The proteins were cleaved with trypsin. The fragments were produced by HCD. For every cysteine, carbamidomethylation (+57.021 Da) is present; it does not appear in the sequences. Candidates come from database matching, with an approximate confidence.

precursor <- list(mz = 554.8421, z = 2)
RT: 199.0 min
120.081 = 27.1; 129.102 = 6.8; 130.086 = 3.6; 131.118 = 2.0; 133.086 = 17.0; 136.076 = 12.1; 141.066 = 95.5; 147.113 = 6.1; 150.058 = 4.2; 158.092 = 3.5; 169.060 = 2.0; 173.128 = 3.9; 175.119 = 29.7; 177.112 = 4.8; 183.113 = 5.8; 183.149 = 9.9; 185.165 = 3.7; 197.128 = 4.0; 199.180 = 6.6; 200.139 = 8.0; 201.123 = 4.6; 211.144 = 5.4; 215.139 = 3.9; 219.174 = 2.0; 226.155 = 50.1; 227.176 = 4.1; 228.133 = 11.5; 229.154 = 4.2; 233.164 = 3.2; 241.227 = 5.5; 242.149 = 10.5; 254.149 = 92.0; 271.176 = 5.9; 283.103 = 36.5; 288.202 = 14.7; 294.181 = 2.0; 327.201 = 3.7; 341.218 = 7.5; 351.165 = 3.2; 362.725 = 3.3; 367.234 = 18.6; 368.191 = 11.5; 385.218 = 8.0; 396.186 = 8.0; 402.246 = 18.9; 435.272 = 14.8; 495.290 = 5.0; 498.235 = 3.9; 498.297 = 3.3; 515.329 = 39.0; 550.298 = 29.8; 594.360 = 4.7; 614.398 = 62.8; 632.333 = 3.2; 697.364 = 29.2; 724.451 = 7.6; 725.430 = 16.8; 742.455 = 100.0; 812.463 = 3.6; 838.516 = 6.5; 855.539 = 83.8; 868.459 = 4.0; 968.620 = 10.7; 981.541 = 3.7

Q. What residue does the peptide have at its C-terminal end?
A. Arginine, symbol R.

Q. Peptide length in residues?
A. 9 residues in total.

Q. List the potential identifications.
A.
1) [Carbamyl]-PILQVINIR	99%

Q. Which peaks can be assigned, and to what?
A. y1 (175.12), y2 (288.20), y3 (402.25), y4 (515.33), y5 (614.40), y6 (742.46), y7 (855.54), y8 (968.62), b1 (141.07), b2 (254.15), b3 (367.23), b4 (495.29), b5 (594.36), y1-NH3 (158.09), y2-NH3 (271.18), y3-NH3 (385.22), y4-NH3 (498.30), y6-NH3 (725.43), y7-NH3 (838.52), a2 (226.16), internal IL-CO (199.18), internal QV-CO (200.14), internal IL (227.18), internal QV (228.13), internal LQ (242.15), internal VIN (327.20), internal LQV (341.22)

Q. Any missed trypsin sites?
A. No missed sites.

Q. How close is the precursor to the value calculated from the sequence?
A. -6.1 ppm, based on a calculated m/z of 554.8455.

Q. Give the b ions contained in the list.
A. b1, b2, b3, b4 and b5.

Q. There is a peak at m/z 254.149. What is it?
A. That peak, m/z 254.149, is b2: the first 2 residues (PI), charge 1+.